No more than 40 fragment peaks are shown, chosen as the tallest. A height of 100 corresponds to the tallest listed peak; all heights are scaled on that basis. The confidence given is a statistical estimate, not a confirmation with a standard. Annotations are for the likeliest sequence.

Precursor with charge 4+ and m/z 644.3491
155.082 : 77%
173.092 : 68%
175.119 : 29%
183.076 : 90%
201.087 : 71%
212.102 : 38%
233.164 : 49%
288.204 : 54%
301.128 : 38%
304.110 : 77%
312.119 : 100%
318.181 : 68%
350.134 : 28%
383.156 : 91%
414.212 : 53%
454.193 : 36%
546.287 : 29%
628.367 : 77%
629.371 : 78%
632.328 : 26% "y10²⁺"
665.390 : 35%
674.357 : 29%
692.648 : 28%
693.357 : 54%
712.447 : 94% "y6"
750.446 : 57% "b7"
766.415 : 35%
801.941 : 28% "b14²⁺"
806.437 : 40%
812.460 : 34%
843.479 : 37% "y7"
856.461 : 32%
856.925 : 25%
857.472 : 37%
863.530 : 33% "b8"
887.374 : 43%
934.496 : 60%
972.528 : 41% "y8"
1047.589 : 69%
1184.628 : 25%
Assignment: LKPNPSLIFSDVYQEMPAQLRK - fairly confident
Precursor mass error: -0.1 ppm
Share of listed intensity explained: 16%
Bond coverage: 6 of 21
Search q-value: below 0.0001
From protein: 2-oxoisovalerate dehydrogenase subunit alpha, mitochondrial (BCKDHA, P11178)
Species: Bos taurus
Precursor neutral mass: 2573.367 Da
Probably co-isolated: EAEAAIYHLQLFEELR (3+), giving 175.119: y1, 201.087: b2, 288.204: y2, 546.287: y4, 693.357: y5, 806.437: y6, 934.496: y7, 1047.589: y8

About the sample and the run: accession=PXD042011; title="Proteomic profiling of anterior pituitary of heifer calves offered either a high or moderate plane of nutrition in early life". Sample: Bos taurus. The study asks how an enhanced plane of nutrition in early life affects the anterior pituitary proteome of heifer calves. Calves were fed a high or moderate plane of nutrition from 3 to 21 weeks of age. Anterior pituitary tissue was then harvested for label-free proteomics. Sample conditions: material: anterior pituitary; time: 21 weeks of age. Enzyme used for proteolysis: trypsin. Instrument: Q Exactive HF, HCD.